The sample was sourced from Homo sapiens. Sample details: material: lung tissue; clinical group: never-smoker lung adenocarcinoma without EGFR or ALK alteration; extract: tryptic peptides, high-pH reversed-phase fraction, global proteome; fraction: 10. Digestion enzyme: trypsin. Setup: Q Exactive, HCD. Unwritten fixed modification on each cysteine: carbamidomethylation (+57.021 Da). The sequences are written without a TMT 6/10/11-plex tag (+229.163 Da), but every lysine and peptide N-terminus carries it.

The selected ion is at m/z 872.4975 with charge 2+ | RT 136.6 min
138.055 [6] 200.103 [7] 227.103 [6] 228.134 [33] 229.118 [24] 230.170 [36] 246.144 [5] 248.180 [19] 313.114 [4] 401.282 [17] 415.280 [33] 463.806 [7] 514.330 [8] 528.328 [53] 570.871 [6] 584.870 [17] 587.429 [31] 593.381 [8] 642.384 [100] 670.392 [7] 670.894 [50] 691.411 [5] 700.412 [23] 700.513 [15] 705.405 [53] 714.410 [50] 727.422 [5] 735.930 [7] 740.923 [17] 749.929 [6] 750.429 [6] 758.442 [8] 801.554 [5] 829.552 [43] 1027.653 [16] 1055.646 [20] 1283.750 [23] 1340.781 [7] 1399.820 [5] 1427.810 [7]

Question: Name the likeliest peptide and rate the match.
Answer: KIEPELDGSAQV, secure, 99%

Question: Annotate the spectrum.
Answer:
ion	m/z
AQ internal	200.10
EP internal	227.10
y2-H2O	228.13
y2-NH3	229.12
cleaved tag	230.17
y2	246.14
b6++	584.87
b1	587.43
b7++	642.38
b8++	670.89
b2	700.51
b9-H2O++	705.41
b9++	714.41
b10-H2O++	740.92
b10++	749.93
b10++ isotope	750.43
a3	801.55
b3	829.55
a5	1027.65
b5	1055.65
b7	1283.75
b8	1340.78
a9	1399.82
b9	1427.81

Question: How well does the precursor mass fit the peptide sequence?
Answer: By calculation the m/z is 872.4983, which means an error of -0.9 ppm.